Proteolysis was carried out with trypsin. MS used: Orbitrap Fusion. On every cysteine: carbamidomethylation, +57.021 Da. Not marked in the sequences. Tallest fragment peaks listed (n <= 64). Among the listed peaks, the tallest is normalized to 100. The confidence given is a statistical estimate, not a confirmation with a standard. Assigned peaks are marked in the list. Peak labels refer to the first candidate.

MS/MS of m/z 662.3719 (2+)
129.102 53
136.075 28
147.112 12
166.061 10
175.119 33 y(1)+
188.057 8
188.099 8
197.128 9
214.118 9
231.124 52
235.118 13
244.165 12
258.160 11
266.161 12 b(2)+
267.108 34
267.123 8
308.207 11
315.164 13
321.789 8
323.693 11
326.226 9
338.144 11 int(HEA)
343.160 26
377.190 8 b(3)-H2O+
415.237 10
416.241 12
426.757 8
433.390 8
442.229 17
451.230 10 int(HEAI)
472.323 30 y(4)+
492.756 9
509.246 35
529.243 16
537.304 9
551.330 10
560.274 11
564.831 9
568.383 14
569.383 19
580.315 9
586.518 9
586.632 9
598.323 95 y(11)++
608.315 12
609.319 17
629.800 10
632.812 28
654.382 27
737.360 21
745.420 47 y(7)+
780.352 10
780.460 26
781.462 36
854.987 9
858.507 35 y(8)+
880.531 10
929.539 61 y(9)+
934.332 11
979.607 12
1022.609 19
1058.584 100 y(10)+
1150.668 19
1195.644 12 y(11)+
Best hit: KHEAISADILAR, very high
Formula: C57H98N18O18; Error: -1.1 ppm; Bonds covered: 7 of 11; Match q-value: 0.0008; Neutral mass: 1322.729 Da; Order not shown by the fragments: S6-D8, I9-A11